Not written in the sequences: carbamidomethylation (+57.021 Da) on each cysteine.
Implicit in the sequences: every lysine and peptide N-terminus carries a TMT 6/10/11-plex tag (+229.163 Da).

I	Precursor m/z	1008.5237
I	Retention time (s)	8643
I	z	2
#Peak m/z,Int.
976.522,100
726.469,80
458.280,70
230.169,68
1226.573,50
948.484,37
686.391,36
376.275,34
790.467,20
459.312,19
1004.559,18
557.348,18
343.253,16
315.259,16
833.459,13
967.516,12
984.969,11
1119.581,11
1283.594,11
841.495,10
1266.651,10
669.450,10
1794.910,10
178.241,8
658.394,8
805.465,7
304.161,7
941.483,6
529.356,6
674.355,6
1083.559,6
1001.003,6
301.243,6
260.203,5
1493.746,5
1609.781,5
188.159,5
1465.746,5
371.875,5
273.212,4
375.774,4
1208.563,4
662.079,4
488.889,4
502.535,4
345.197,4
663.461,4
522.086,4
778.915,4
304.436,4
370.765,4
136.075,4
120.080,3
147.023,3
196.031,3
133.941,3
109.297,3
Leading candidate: IDVEFDYDGPLM(ox)K (confidence 0.99)
Calculated monoisotopic mass: 2015.0327 Da
Precursor mass error: +0.1 ppm
Intensity explained: 81%
Bonds covered: 9 of 12
Protein: 4-aminobutyrate aminotransferase, mitochondrial (ABAT, A0ABI7WPM3)
Order not shown by the fragments: Y7-D8, P10-M12
Peak identities:
120.08: imm F
136.08: imm Y
230.17: cleaved tag
315.26: a1
343.25: b1
376.28: y1
458.28: b2
459.31: y2-64
529.36: a3
557.35: b3
658.39: a4
669.45: y4-64
686.39: b4
726.47: y5-64
790.47: y5
805.47: a5
833.46: b5
841.50: y6-64
948.48: b6
976.52: precursor-64^2+
1004.56: y7-64
1119.58: y8-64
1208.56: b8-18
1226.57: b8
1266.65: y9-64
1283.59: b9
1609.78: y12-64

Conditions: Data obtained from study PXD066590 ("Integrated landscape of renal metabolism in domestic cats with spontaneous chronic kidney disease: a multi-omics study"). Origin (species): Felis catus. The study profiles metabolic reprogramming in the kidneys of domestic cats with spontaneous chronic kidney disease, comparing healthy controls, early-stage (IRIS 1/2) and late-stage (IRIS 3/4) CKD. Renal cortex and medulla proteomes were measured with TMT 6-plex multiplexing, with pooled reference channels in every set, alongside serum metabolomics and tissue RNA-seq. Conditions of this sample: material: kidney cortex. Proteins were proteolysed with trypsin. Acquired on Orbitrap Fusion Lumos.